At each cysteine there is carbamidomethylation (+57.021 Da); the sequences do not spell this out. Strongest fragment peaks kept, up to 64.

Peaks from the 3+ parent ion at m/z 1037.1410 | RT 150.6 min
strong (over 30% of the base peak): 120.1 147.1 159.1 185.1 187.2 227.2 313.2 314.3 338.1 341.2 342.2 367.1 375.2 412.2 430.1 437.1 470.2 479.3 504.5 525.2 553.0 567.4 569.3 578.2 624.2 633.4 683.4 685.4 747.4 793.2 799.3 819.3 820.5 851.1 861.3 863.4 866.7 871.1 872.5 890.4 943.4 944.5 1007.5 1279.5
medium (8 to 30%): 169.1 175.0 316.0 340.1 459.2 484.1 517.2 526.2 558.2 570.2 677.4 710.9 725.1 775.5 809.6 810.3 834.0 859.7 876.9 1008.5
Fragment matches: y1 +R 175.0, y5 633.4, y6 +N 747.4, y8 +PY 1007.5, y22++ 1279.5, b4 367.1, b5 +W 553.0, b6 +A 624.2, b7 +W 810.3, b15++ 820.5, a2 185.1, immonium F 120.1, immonium W 159.1, y8 isotope 1008.5
Top hit: (-17.03)-QTPGWAWEDRPSSTGSTQFPYNPLTM(+15.99)R
Posterior probability: 0.90
Modified residues: cyclisation to pyroglutamate on the N-terminus and oxidation on M26 | Molecular formula: C138H197N37O44S | Mass error: -0.8 ppm | Share of listed intensity explained: 25% | Backbone bonds with an ion: 9 of 26 | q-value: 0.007 | Precursor neutral mass: 3108.401 Da

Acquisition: For digestion, trypsin was used. Dissociation method: HCD. The fragment scans are low resolution (about ±0.5 m/z).